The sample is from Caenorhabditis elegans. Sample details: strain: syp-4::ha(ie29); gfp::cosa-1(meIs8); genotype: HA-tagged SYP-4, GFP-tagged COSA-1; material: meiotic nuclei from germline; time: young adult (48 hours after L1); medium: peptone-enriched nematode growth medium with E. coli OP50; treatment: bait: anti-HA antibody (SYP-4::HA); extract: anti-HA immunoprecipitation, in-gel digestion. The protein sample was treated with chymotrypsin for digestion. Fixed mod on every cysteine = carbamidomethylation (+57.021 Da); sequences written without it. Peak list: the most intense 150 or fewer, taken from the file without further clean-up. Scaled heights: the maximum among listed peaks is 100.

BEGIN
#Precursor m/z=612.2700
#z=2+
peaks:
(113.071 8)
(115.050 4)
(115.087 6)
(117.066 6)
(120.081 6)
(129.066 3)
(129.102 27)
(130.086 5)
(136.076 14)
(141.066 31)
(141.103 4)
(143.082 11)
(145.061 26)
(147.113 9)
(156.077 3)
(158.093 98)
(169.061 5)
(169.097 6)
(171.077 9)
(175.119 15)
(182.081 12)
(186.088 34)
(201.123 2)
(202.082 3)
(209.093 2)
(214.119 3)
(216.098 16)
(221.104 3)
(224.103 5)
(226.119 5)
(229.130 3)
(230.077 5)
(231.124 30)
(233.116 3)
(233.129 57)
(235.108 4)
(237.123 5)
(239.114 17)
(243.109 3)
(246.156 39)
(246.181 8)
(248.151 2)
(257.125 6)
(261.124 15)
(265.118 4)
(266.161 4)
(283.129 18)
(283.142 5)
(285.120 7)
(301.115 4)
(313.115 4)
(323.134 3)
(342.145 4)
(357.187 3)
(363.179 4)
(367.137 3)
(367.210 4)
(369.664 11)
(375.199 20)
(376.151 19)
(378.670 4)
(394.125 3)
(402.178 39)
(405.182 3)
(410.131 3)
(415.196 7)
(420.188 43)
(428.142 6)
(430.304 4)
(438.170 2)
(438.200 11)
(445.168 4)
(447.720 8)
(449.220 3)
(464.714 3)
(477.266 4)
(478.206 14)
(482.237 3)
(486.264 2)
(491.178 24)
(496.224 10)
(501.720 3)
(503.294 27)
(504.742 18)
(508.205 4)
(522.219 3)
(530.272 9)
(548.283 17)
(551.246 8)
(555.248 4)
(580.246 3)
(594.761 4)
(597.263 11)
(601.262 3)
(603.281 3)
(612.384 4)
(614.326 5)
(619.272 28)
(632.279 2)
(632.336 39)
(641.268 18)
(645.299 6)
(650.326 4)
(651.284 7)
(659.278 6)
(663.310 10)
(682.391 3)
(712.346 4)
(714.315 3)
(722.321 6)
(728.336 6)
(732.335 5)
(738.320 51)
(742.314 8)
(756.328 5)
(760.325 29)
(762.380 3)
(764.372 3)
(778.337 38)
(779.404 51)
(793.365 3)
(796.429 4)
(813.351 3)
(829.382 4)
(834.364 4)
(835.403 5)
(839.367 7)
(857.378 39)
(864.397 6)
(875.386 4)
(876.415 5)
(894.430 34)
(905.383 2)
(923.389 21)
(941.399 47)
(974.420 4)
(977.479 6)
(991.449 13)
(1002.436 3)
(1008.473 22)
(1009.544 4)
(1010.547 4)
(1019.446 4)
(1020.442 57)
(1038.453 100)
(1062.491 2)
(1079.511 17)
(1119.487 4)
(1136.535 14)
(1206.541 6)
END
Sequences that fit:
#1 NAPYDDKHTY: 99%
Molecular formula: C54H74N14O19
Theoretical neutral mass: 1222.5255 Da
Precursor mass error: -0.0 ppm
Share of listed intensity explained: 35%
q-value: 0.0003
Order taken from the database: none
Assignments:
- 136.076: Imm-Y
- 158.093: a2
- 169.061: b2-NH3
- 182.081: y1
- 186.088: b2
- 265.118: y2-H2O
- 283.129: y2
- 283.142: b3
- 367.210: internal KHT
- 376.151: internal PYD
- 394.125: internal YDD
- 402.178: y3-H2O
- 420.188: y3
- 482.237: internal DKHT
- 491.178: internal PYDD
- 522.219: internal YDDK
- 530.272: y4-H2O
- 548.283: y4
- 555.248: y9^2
- 619.272: internal PYDDK
- 645.299: y5-H2O
- 663.310: y5
- 756.328: internal PYDDKH
- 760.325: y6-H2O
- 778.337: y6
- 1020.442: y8-H2O
- 1038.453: y8